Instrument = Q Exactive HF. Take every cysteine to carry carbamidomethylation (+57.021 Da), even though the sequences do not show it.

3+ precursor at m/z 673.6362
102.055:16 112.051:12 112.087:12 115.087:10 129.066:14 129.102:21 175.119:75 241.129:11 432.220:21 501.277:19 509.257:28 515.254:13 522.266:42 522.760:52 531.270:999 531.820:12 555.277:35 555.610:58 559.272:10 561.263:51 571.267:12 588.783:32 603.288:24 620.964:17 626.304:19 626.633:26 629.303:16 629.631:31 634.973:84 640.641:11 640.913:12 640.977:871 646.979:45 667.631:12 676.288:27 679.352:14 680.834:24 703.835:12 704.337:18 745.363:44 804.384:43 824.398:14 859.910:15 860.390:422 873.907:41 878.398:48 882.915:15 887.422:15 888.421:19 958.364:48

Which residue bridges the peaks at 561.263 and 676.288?
Taking the difference yields 115.025, in agreement with aspartate (D), residue mass 115.027.

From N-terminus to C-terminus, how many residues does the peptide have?
Residue count: 16.

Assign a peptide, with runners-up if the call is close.
AGETRFT[Phospho]DTRKDEQER
ID confidence: 90%
Alternative assignments: AGET[Phospho]RFTDTRKDEQER [5%]
Localization is not certain.

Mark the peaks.
102.055: Imm-E, 112.087: Imm-R-NH3, 129.066: b2, 175.119: y1, 432.220: y3, 501.277: internal-DTRK, 515.254: b5, 522.266: y8-H2O 2+, 522.760: y8-NH3 2+, 531.270: y8 2+, 559.272: b10-H3PO4 2+, 561.263: y4, 588.783: y9 2+, 640.977: prec-H3PO4 3+, 667.631: prec-H2O 3+, 676.288: y5, 680.834: b12-H3PO4 2+, 703.835: y11-H3PO4 2+, 704.337: y11-H3PO4 2+ isotope, 745.363: b7-H3PO4, 804.384: y6, 860.390: b8-H3PO4, 873.907: b15-H3PO4 2+, 958.364: b8

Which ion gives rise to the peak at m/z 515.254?
The ion at m/z 515.254 is b5, corresponding to the first 5 residues (AGETR), charge 1+.

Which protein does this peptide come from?
Elongation factor 2 (EEF2, P13639), residues 51 to 66.

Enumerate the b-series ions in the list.
b2, b5 and b8.